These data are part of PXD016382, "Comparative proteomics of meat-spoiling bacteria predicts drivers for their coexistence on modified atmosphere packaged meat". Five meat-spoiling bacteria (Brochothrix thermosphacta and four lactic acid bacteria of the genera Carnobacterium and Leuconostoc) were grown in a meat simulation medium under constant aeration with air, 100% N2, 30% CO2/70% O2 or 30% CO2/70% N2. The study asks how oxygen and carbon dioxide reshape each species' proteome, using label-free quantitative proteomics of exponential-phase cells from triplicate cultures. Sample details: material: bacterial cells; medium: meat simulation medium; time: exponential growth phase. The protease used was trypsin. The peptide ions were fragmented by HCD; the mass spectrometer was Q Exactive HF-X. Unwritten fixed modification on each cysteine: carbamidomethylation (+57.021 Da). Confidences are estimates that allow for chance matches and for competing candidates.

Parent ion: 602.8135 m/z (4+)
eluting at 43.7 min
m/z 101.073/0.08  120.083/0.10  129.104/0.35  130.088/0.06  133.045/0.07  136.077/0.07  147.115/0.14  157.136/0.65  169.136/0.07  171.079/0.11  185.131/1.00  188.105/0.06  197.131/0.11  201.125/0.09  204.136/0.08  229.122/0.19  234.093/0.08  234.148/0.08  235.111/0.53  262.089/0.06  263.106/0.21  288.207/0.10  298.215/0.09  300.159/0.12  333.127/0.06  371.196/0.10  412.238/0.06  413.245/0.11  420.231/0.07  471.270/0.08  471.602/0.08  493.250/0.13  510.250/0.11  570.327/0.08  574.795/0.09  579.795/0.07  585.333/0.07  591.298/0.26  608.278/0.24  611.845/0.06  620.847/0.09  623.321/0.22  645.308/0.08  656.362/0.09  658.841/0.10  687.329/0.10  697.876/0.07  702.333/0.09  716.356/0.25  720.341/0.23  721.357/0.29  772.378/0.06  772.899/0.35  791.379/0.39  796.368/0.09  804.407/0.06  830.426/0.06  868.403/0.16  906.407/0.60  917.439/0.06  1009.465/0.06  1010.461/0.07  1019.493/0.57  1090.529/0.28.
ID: KCNELGKPVITATQM[Oxidation]LDSMQK (99%)
Modifications: oxidation on M15
Elemental formula: C100H174N28O34S3
Mass error: +14.1 ppm
Matched intensity: 22%
Backbone bonds with an ion: 12 of 20
Organism: Carnobacterium maltaromaticum
Peak identities: Q immonium (101.073); y1-H2O+ (129.104); y1-NH3+ (130.088); C(cam) immonium (133.045); y1+ (147.115); b13+++ (471.602); y4+ (493.250); b10++ (570.327); y5+ (608.278); b11-H2O++ (611.845); b11++ (620.847); b5+ (645.308); b12++ (656.362); b13-H2O++ (697.876); b6+ (702.333); y6+ (721.357); y7-CH4SO+ (804.407); b7+ (830.426); y7+ (868.403)
Apparently also in the isolation window: IALDAEGNWSK, 2+, precursor 602.31. Ions: b2+ (185.131); y2+ (234.148); b3+ (298.215); b4+ (413.245); y3+ (420.231); y5+ (591.298); y6+ (720.341); y7+ (791.379); y8+ (906.407); y9+ (1019.493); y10+ (1090.529)